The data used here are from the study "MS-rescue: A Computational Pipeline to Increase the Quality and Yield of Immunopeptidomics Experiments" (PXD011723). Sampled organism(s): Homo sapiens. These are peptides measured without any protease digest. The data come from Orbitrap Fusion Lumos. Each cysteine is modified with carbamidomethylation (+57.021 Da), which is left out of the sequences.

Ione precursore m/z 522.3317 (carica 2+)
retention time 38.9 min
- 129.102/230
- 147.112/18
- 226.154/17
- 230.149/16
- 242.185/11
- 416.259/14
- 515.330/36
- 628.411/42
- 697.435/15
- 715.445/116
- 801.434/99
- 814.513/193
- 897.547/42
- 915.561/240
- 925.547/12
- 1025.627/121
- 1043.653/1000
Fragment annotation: 230.15 = b2 | 416.26 = y3 | 515.33 = y4 | 697.44 = y6-H2O | 715.45 = y6 | 814.51 = y7 | 897.55 = y8-H2O | 915.56 = y8 | 1043.65 = precursor
Suggested sequence: KTVSLVLQR - 99%
PTMs: none | Backbone bonds with an ion: 5 of 8 | Source protein: Acyl-CoA-binding domain-containing protein 6 (ACBD6, Q9BR61) | Protein positions: 268-276